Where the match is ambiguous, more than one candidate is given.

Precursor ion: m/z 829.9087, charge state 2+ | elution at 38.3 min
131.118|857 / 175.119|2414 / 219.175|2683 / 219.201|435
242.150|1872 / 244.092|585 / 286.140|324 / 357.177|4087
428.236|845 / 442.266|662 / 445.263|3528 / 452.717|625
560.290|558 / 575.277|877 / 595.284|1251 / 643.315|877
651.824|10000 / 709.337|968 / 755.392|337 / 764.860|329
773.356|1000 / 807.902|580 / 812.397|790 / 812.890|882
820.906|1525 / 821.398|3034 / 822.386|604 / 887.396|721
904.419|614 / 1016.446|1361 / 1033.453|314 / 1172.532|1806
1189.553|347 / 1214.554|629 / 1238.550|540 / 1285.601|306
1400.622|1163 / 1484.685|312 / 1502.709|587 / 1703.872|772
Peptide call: LQDIGVENTEDNRR
Conf.: very strong
PTMs: none; Precursor mass error: +0.5 ppm; Bond coverage: 7 of 13; Measured neutral mass: 1657.803 Da; Order not shown by the fragments: L1-Q2, G5-E7, N8-E10, N12-R13
Fragment matches:
651.824: y11(2+)
357.177: b3
445.263: y3
821.398: p-17(2+)
175.119: y1
242.150: b2
1172.532: y10-17
820.906: p-18(2+)
1016.446: y8-17
595.284: y10(2+)
709.337: y12(2+)
643.315: y11-17(2+)
428.236: y3-17
887.396: y7-17
1214.554: b11
452.717: y7(2+)
904.419: y7
244.092: internal QD
560.290: y4
1189.553: y10
755.392: b7
764.860: y13-17(2+)
286.140: internal DIG
1484.685: b13
1285.601: y11-17

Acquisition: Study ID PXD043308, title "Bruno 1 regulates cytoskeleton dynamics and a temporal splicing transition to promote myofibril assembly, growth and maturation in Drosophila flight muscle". This sample is of Drosophila melanogaster origin. Sample details: material: flight muscle. The digest was prepared with trypsin. Fragmentation: HCD; instrument: Q Exactive HF.